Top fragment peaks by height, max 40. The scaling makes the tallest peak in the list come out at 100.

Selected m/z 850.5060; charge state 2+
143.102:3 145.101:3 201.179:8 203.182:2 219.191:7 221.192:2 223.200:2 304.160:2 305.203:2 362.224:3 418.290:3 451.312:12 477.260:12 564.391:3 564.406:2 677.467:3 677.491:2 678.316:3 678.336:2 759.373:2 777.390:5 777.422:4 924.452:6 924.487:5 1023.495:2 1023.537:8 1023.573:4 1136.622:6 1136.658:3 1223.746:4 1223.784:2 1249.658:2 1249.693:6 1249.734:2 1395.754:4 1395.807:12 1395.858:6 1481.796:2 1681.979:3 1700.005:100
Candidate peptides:
1. (+304.21)-GDGGSVFVLIK(+304.21) (high)
Mods: an iTRAQ 8-plex tag on the N-terminus and an iTRAQ 8-plex tag on K11; Chemical formula: C64[13C]14H130N18[15N]2O21; Share of listed intensity explained: 24%; Protein match: Plastid lipid-associated protein/fibrillin conserved domain-containing protein (Ahy_A04g021162, A0A445DJV5); Location: 293-303; Residues whose order the peaks leave open: G1-D2, G3-S5
Fragment matches:
451.312,y1
477.260,b2
564.406,y2
677.491,y3
678.336,b5
777.390,b6
924.487,b7
1023.537,b8
1136.622,b9
1223.784,y9
1249.693,b10

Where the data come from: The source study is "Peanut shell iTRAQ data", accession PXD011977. The analysed material came from Arachis hypogaea. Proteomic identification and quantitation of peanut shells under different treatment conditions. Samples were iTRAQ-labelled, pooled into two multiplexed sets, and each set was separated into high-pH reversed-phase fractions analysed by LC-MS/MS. Sample details: run type: fraction series; material: shell; extract: high-pH reversed-phase peptide fraction; itraq channels: mixed treatment conditions. enzyme=trypsin. Note that the instrument was TripleTOF 5600.